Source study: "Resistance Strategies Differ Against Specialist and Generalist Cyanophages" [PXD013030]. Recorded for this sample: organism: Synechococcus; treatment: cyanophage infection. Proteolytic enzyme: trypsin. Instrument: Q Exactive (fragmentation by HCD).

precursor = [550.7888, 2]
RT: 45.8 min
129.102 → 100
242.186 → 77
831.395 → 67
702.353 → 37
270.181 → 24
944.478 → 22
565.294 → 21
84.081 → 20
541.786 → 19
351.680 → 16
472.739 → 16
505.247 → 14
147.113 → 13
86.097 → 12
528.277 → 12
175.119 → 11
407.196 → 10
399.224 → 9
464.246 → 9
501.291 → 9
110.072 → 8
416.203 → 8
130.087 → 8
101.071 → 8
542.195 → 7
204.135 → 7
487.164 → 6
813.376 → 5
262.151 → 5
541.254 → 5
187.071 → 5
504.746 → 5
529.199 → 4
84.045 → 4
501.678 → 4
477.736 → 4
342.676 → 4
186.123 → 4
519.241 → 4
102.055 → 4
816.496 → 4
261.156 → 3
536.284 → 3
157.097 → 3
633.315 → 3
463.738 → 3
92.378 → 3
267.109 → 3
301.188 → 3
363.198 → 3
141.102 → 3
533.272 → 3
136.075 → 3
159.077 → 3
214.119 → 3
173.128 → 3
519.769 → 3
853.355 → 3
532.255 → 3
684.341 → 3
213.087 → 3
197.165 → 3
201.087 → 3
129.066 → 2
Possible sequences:
* (+57.02)-VLEHTTTSR (prob. 0.85)
Modifications: carbamidomethylation on the N-terminus
Calculated monoisotopic mass: 1099.5622 Da
Mass error: +0.8 ppm
Residues the ladder does not order: none
Ions assigned:
ion	m/z
immonium E-H2O	84.045
immonium L/I	86.097
immonium E	102.055
immonium H	110.072
a1	129.102
b1	157.097
y1	175.119
a2	242.186
y2	262.151
int EH	267.109
b2	270.181
y6-H2O++	342.676
y6++	351.680
y3	363.198
b3	399.224
y7-H2O++	407.196
y7++	416.203
y4	464.246
y8++	472.739
b4	536.284
precursor-H2O++	541.786
y5	565.294
y6-H2O	684.341
y6	702.353
y7	831.395
y8	944.478